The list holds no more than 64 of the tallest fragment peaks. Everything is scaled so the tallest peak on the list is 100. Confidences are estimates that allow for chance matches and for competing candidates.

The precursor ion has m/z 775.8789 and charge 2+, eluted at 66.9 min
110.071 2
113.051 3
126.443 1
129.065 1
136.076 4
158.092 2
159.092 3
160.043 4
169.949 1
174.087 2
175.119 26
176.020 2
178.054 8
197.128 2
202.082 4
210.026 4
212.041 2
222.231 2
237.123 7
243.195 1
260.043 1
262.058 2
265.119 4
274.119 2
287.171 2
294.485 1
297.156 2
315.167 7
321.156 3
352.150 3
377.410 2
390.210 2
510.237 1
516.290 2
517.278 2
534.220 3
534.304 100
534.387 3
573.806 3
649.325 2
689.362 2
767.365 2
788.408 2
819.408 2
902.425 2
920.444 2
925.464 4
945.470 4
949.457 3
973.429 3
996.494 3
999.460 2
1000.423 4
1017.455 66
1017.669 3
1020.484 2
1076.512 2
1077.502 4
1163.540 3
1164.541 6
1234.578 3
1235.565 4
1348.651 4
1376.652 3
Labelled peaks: 175.119: y1 +R | 534.304: y4 +PVY | 649.325: y5 +D | 265.119: b2 +TY | 352.150: b3 +S | 902.425: b7 | 1017.455: b8 +D | 1376.652: b11 +PVY | 158.092: y1-NH3 | 321.156: y2-NH3 | 516.290: y4-H2O | 517.278: y4-NH3 | 788.408: y6-NH3 | 925.464: y7-NH3 | 996.494: y8-NH3 | 1000.423: b8-NH3 | 237.123: a2 | 1348.651: a11 | 767.365: p-NH3^2 | 197.128: int(PV) | 274.119: int(SW) | 110.071: immonium H | 136.076: immonium Y | 159.092: immonium W
Proposed sequence: TYSWAHRDPVYR
Estimated probability: 90%
Runners-up: none close
Modifications: none
Chemical formula: C71H99N21O19
Calculated monoisotopic mass: 1549.7426 Da
Mass error: +0.4 ppm
Matched intensity: 70%
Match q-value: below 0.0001
From protein: Ribosomal protein L2, putative (LtaPh_0802700, A0A640KEJ0)
Taxon: Leishmania tarentolae
Order not shown by the fragments: T1-Y2, W4-R7, P9-Y11

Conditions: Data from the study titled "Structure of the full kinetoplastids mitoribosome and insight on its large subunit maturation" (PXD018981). Organisms in this study: Leishmania tarentolae and Trypanosoma cruzi cruzi. The proteins were cleaved with trypsin. Acquisition: HCD on Q Exactive.